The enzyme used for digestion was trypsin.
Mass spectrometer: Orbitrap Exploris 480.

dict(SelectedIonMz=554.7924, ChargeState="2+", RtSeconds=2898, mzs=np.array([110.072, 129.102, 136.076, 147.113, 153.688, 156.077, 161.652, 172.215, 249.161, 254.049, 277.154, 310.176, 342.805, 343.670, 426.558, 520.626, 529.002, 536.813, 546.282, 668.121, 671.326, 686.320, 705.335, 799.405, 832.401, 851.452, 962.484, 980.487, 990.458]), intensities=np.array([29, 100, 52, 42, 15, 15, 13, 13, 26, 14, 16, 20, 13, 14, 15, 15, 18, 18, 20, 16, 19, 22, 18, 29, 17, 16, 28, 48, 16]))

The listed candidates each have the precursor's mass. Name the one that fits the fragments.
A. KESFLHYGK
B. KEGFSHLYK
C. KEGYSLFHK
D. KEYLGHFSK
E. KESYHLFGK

(B)

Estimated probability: 0.99
Explained peaks: 110.07 immonium H, 129.10 y1-H2O+, 136.08 immonium Y, 147.11 y1+, 249.16 int. LY-CO, 277.15 int. LY, 310.18 y2+, 343.67 b6++, 546.28 precursor-NH3++, 686.32 b6+, 799.41 b7+, 851.45 y7+, 962.48 b8+, 980.49 y8+